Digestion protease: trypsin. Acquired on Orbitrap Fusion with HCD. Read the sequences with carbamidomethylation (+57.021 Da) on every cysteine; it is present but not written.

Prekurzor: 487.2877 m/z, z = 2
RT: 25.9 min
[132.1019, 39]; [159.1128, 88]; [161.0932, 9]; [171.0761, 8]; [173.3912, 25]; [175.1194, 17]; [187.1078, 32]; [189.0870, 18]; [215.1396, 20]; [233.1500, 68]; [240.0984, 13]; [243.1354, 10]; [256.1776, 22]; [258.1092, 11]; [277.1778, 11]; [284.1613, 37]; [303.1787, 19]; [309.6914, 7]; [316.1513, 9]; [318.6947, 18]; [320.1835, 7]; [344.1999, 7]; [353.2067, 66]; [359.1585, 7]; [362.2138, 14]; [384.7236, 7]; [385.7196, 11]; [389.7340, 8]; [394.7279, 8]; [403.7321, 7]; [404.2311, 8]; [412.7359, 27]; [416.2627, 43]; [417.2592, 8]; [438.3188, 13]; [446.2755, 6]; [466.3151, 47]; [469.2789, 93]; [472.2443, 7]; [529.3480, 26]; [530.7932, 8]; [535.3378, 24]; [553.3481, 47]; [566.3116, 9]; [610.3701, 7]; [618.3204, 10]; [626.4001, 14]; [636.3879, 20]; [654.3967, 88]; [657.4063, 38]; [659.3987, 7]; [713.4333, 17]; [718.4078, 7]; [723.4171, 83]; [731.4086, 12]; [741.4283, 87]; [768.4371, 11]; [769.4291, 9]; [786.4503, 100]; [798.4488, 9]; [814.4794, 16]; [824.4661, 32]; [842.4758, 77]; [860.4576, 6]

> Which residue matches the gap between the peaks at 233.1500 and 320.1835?
The difference is 87.0335, which corresponds to serine (S), residue mass 87.0320.

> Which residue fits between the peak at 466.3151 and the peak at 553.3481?
The spacing of 87.0330 matches serine (S), whose residue mass is 87.0320.

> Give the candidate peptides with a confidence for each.
RVPISTSTL, 99%

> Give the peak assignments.
654.40	b6
741.43	b7
723.42	b7-18
842.48	b8
233.15	y2
553.35	b5
466.32	b4
132.10	y1
824.47	b8-18
412.74	b8-18^2
535.34	b5-18
256.18	b2
636.39	b6-18
215.14	y2-18
189.09	int ST
318.69	b6-18^2
713.43	a7
814.48	a8
362.21	b7-18^2
626.40	a6
438.32	a4
277.18	b5^2
161.09	int ST-28
171.08	int ST-18
718.41	y7
320.18	y3

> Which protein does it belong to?
PBP domain-containing protein (FEAC_05050, A0A0D8FYS0), residues 122 to 130.

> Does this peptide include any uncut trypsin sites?
n = 1; after R1.

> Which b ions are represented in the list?
b2, b4, b5, b6, b7 and b8.